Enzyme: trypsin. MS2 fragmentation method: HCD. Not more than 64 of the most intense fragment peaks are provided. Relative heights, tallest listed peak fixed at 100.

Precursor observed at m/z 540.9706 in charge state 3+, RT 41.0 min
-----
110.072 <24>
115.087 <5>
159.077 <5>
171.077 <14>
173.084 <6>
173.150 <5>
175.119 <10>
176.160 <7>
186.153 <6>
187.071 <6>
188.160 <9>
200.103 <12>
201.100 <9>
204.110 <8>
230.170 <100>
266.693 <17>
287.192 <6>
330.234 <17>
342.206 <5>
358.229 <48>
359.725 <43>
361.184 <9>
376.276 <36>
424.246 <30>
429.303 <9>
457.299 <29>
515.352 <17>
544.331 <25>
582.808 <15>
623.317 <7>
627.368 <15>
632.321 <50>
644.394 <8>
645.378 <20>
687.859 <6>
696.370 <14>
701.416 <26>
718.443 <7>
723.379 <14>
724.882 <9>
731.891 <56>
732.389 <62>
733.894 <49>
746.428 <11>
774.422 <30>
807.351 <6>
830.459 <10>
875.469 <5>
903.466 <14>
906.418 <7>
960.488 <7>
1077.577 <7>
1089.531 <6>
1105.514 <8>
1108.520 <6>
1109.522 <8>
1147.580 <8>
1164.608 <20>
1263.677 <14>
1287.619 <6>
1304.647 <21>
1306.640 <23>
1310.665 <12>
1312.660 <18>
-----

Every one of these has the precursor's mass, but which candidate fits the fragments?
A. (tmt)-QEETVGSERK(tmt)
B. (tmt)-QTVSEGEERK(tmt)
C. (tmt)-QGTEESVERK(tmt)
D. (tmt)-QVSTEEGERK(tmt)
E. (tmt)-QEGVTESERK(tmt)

(tmt)-QVSTEEGERK(tmt), candidate D.

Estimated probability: 0.99
Peak assignments: 376.276 is y1 | 266.693 is y2++ | 718.443 is y4 | 359.725 is y4++ | 424.246 is y5++ | 1077.577 is y7 | 1164.608 is y8 | 582.808 is y8++ | 1263.677 is y9 | 358.229 is b1 | 457.299 is b2 | 544.331 is b3 | 645.378 is b4 | 774.422 is b5 | 903.466 is b6 | 960.488 is b7 | 1089.531 is b8 | 623.317 is b9++ | 515.352 is y2-NH3 | 644.394 is y3-NH3 | 701.416 is y4-NH3 | 830.459 is y5-NH3 | 1147.580 is y8-NH3 | 627.368 is b4-H2O | 330.234 is a1 | 429.303 is a2 | 746.428 is a5 | 875.469 is a6 | 159.077 is internal-EG-CO | 187.071 is internal-EG | 230.170 is cleaved tag